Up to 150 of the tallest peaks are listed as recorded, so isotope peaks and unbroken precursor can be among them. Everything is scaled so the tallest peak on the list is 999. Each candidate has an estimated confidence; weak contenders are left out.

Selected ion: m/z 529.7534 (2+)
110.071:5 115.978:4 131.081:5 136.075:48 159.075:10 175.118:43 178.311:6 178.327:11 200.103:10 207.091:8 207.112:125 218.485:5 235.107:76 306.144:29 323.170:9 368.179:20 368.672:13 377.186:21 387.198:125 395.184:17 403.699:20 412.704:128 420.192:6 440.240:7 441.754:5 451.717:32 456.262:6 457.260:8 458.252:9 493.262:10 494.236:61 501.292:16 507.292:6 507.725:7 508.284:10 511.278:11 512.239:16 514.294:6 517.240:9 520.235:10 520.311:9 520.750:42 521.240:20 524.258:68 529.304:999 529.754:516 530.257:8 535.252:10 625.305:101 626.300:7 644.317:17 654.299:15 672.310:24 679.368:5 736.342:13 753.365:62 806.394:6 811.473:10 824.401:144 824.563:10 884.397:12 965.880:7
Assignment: AYAQTHPDR - confident
Mods: none | Theoretical neutral mass: 1057.4941 Da | Intensity explained: 58% | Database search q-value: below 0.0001 | Neutral mass: 1057.492 Da
Peak assignments:
- H immonium, 110.07
- Y immonium, 136.08
- y1, 175.12
- AQ internal, 200.10
- a2, 207.11
- b2, 235.11
- b3, 306.14
- y6-H2O++, 368.18
- y6-NH3++, 368.67
- y6++, 377.19
- y3, 387.20
- y7-H2O++, 403.70
- y7++, 412.70
- y8++, 494.24
- b5-H2O, 517.24
- prec-H2O++, 520.75
- prec-NH3++, 521.24
- y4, 524.26
- prec++, 529.75
- prec++ 13C, 530.26
- b5, 535.25
- y5, 625.31
- a6, 644.32
- b6-H2O, 654.30
- b6, 672.31
- y6-NH3, 736.34
- y6, 753.37
- y7-H2O, 806.39
- y7, 824.40
- b8, 884.40

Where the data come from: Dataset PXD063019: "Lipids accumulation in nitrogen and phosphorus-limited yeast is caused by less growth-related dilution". Species in the dataset: Yarrowia lipolytica and Rhodotorula toruloides. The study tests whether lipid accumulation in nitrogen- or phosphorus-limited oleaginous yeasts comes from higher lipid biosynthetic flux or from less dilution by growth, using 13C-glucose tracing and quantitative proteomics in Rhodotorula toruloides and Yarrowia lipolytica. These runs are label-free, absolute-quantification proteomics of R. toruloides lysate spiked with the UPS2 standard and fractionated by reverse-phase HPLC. Experimental condition: strain: IFO0880; material: cells; method: label-free data-dependent acquisition, Orbitrap Fusion Lumos. The digest was prepared with trypsin. The technique used to fragment the peptides was HCD.